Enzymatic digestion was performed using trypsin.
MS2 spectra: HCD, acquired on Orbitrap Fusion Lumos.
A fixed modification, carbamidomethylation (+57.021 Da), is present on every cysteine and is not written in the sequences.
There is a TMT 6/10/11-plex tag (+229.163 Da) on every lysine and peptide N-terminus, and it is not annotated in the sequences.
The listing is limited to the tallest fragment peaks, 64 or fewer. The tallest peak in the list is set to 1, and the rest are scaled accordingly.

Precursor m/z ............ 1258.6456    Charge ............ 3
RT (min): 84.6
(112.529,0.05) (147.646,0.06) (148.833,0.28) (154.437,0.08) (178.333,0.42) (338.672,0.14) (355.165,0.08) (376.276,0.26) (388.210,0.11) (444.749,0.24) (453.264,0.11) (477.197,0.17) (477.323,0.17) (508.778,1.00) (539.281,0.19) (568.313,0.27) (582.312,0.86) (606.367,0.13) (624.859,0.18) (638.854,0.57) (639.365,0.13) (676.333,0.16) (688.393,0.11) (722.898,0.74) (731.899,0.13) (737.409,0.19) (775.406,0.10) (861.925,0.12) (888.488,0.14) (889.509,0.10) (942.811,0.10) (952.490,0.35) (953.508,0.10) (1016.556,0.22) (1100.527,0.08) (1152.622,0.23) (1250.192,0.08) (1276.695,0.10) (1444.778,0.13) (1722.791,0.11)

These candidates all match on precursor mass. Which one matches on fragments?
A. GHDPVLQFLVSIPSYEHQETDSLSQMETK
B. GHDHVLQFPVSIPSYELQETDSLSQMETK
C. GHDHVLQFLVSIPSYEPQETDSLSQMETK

GHDHVLQFLVSIPSYEPQETDSLSQMETK, candidate C. Matched fragment ions of the b and y series: 7 for A, 16 for B and 21 for C.

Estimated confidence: secure
Interpreted peaks: 508.778 is b_7++ | 582.312 is b_8++ | 722.898 is b_11-H2O++ | 638.854 is b_9++ | 952.490 is y_6 | 376.276 is y_1 | 444.749 is b_6++ | 1152.622 is y_8 | 1016.556 is b_7 | 539.281 is b_3 | 737.409 is y_4 | 477.197 is internal PSYE | 477.323 is y_2 | 676.333 is b_4 | 338.672 is b_4++ | 888.488 is b_6 | 731.899 is b_11++ | 1444.778 is b_11-H2O | 606.367 is y_3 | 861.925 is y_13++ | 388.210 is b_5++ | 688.393 is b_10++ | 775.406 is b_5 | 1276.695 is b_9 | 953.508 is b_15-NH3++